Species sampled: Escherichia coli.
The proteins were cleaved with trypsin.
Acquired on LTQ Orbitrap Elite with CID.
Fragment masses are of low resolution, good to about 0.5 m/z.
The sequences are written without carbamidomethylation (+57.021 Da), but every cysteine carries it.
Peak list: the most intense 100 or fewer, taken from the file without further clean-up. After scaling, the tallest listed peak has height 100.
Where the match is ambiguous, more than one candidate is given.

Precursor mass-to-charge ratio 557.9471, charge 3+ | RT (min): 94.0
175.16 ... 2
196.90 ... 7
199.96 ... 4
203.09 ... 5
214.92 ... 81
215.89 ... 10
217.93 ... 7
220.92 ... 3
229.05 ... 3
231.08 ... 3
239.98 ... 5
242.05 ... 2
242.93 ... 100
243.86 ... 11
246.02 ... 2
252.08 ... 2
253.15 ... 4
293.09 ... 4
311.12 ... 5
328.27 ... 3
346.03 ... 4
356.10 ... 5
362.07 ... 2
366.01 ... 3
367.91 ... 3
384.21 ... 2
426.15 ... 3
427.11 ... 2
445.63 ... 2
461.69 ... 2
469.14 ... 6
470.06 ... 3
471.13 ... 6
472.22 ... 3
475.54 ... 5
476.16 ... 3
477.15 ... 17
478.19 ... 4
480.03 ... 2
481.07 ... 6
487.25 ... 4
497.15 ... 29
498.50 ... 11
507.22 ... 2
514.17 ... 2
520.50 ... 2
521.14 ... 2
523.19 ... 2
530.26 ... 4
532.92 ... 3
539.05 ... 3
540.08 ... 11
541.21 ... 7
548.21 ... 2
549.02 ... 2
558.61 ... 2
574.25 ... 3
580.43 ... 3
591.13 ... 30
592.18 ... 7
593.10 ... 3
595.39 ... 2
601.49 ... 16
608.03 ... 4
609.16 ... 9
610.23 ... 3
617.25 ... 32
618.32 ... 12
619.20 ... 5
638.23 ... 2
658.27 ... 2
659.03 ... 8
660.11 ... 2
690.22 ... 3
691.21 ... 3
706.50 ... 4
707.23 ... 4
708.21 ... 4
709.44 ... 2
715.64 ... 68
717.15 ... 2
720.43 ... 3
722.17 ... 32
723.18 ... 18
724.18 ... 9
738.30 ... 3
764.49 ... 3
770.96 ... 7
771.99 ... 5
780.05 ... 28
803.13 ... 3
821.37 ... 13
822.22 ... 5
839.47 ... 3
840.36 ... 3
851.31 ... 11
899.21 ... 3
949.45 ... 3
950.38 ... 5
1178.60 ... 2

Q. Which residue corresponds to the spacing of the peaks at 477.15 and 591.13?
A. The two peaks differ by 113.98; this matches asparagine (N), residue mass 114.04.

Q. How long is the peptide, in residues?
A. It contains 14 residues.

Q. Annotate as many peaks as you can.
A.
y2+ 217.93
y3+ 346.03
y4+ 477.15
y5+ 591.13
y6+ 722.17
y7+ 821.37
y8+ 949.45
y10++ 601.49
y12++ 715.64
y13++ 780.05
b2+ 242.93
b3+ 356.10
b4+ 471.13
b7+ 851.31
b8+ 950.38
y2-H2O+ 199.96
a2+ 214.92
y4+ 13C 478.19
y7+ 13C 822.22

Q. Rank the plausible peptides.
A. IELDHDKVMNMQAK [near certain]